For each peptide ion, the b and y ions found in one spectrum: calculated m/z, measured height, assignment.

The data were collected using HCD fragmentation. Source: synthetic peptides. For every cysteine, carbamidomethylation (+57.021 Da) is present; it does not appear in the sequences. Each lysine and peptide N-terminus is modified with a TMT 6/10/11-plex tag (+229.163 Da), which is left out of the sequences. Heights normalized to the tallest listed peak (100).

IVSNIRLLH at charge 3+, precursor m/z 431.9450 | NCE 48
156.077 <100> y1
269.161 <7> y2
343.254 <67> b1
442.323 <32> b2
456.795 <13> b6^2
529.355 <21> b3
538.346 <2> y4
643.398 <36> b4
756.482 <13> b5
852.505 <5> y7
951.573 <2> y8

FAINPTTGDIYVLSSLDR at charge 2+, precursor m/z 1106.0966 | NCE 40
175.119 <44> y1
290.146 <3> y2
377.239 <73> b1
403.230 <3> y3
448.276 <100> b2
490.262 <6> y4
561.360 <37> b3
577.294 <8> y5
675.403 <41> b4
690.378 <7> y6
720.372 <2> y13^2
772.456 <2> b5
789.446 <6> y7
873.503 <3> b6
952.510 <7> y8
974.551 <2> b7
1031.572 <1> b8
1065.594 <45> y9
1146.599 <17> b9
1180.621 <4> y10
1237.642 <7> y11
1259.683 <6> b10
1338.690 <8> y12
1422.747 <4> b11
1439.738 <5> y13
1536.790 <27> y14
1650.833 <12> y15
1763.917 <5> y16
1834.954 <3> y17

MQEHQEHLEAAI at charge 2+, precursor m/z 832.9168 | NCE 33
361.211 <3> b1
489.269 <4> b2
506.740 <31> b6^2
575.269 <100> b7^2
618.312 <19> b3
631.811 <41> b8^2
653.362 <4> y6
696.332 <100> b9^2
731.851 <61> b10^2
755.371 <15> b4
767.370 <33> b11^2
883.429 <18> b5
1012.472 <29> b6
1149.531 <5> b7

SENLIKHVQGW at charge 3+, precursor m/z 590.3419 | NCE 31
205.097 <7> y1
262.119 <4> y2
390.177 <6> y3
446.245 <3> b2
489.246 <2> y4
492.285 <2> y6^2
548.827 <2> y7^2
560.288 <16> b3
572.361 <100> b6^2
605.369 <1> y8^2
626.305 <10> y5
640.890 <81> b7^2
673.372 <24> b4
690.424 <32> b8^2
754.453 <4> b9^2
782.964 <2> b10^2
786.456 <7> b5
983.562 <9> y6
1096.646 <2> y7

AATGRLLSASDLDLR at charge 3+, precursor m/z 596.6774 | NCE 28
175.119 <3> y1
288.203 <61> y2
343.711 <3> b5^2
516.314 <4> y4
636.859 <16> b11^2
750.915 <100> b13^2
807.457 <2> b14^2
876.442 <1> y8

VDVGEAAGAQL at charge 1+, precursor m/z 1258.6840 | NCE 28
260.160 <3> y2
329.239 <27> b1
388.219 <2> y4
444.266 <78> b2
459.256 <4> y5
530.293 <4> y6
543.334 <56> b3
600.355 <19> b4
659.336 <2> y7
716.357 <3> y8
729.398 <85> b5
800.435 <87> b6
815.426 <4> y9
871.472 <100> b7
928.494 <49> b8
930.453 <5> y10
999.531 <89> b9
1127.589 <84> b10

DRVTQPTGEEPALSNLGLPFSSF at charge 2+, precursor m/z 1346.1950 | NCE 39
166.086 <37> y1
253.118 <46> y2
340.150 <20> y3
345.197 <33> b1
487.219 <13> y4
501.298 <30> b2
584.271 <91> y5
600.367 <10> b3
697.356 <7> y6
701.414 <18> b4
720.370 <54> b11^2
755.889 <100> b12^2
812.431 <80> b13^2
829.473 <48> b5
855.947 <28> b14^2
912.968 <60> b15^2
969.510 <17> b16^2
998.021 <30> b17^2
1027.573 <6> b7
1054.563 <3> b18^2
1084.595 <5> b8
1213.637 <30> b9
1342.680 <43> b10
1510.770 <10> b12
1623.854 <6> b13
1824.929 <4> b15
1995.034 <3> b17

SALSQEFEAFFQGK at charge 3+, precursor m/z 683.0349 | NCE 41
317.202 <8> b1
376.276 <39> y1
388.239 <21> b2
433.297 <97> y2
501.323 <56> b3
561.356 <52> y3
588.355 <30> b4
708.424 <33> y4
716.414 <45> b5
845.457 <100> b6
855.493 <13> y5
926.530 <7> y6
992.525 <13> b7
1055.572 <4> y7
1121.568 <20> b8
1192.605 <11> b9

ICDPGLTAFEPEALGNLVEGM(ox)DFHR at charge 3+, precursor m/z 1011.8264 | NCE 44
175.119 <24> y1
230.127 <2> y3^2
312.178 <6> y2
343.254 <22> b1
459.246 <28> y3
503.285 <11> b2
574.273 <4> y4
618.312 <100> b3
772.386 <54> b5
778.330 <1> y6
885.470 <16> b6
907.373 <1> y7
986.518 <9> b7
1057.555 <9> b8
1204.623 <2> b9
1333.666 <3> b10

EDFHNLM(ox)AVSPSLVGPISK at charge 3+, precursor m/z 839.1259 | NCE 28
337.226 <9> y4^2
365.737 <2> y5^2
376.276 <8> y1
379.687 <3> b4^2
415.271 <2> y6^2
436.709 <18> b5^2
463.308 <18> y2
471.813 <1> y7^2
474.240 <8> b2
493.251 <20> b6^2
563.855 <18> y9^2
566.768 <55> b7^2
576.392 <3> y3
602.287 <74> b8^2
607.371 <6> y10^2
621.308 <3> b3
651.821 <65> b9^2
673.445 <50> y4
695.337 <52> b10^2
730.466 <100> y5
743.864 <3> b11^2
758.367 <7> b4
787.380 <13> b12^2
829.534 <34> y6
843.922 <14> b13^2
872.410 <7> b5
893.456 <22> b14^2
921.966 <13> b15^2
942.619 <6> y7
985.494 <7> b6
1029.651 <6> y8
1126.703 <41> y9
1132.529 <3> b7
1203.567 <4> b8
1213.735 <32> y10
1302.635 <12> b9
1312.804 <4> y11
1383.841 <3> y12
1389.667 <8> b10

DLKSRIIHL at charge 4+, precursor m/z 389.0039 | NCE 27
132.102 <13> y1
269.161 <2> y2
345.197 <6> b1
353.562 <8> b5^3
391.257 <8> b6^3
403.606 <8> y8^3
408.273 <3> b3^2
428.952 <34> b7^3
474.638 <100> b8^3
642.924 <3> b7^2

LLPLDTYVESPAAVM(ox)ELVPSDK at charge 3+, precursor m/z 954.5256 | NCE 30
338.197 <2> y4^2
343.254 <3> b1
376.276 <12> y1
456.338 <6> b2
491.303 <2> y2
578.335 <3> y3
666.475 <2> b4
675.387 <100> y4
751.410 <3> y12^2
774.456 <17> y5
781.502 <6> b5
882.550 <6> b6
887.540 <6> y6
1016.583 <4> y7
1045.613 <10> b7
1144.682 <13> b8
1163.618 <6> y8
1262.686 <2> y9
1273.724 <16> b9
1333.724 <2> y10
1360.756 <23> b10
1501.813 <2> y12
1528.846 <5> b12
1599.883 <6> b13
1698.952 <5> b14